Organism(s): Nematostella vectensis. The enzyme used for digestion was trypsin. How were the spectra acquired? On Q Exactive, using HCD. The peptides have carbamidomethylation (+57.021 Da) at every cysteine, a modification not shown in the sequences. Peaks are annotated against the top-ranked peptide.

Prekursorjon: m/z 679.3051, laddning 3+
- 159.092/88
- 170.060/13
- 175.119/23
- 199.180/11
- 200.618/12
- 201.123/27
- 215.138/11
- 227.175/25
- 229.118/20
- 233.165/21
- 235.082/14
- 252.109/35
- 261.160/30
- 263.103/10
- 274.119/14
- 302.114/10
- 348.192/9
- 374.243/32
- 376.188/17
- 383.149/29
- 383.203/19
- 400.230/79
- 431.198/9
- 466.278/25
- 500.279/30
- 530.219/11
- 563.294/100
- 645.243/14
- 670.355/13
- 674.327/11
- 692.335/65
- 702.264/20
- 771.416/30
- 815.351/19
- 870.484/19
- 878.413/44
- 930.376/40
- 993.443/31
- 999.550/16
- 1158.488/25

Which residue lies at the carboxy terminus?
Arginine, R.

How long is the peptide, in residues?
A total of 17 residues.

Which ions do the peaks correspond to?
159.092 -> W immonium | 175.119 -> y1 | 200.618 -> y4(2+) | 201.123 -> internal LD-28 | 229.118 -> internal LD | 235.082 -> b2-17 | 252.109 -> b2 | 263.103 -> internal FD | 274.119 -> internal DW-28 | 302.114 -> internal DW | 383.149 -> b3 | 383.203 -> y4-17 | 400.230 -> y4 | 431.198 -> y7-17(2+) | 530.219 -> b4 | 563.294 -> y5 | 645.243 -> b5 | 674.327 -> y6-18 | 692.335 -> y6 | 702.264 -> b6 | 815.351 -> b7 | 878.413 -> y7 | 930.376 -> b8 | 993.443 -> y8 | 1158.488 -> b10

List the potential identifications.
NHMFDGLDLDWEYPGAR (secure)

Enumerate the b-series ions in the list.
b2, b3, b4, b5, b6, b7, b8 and b10.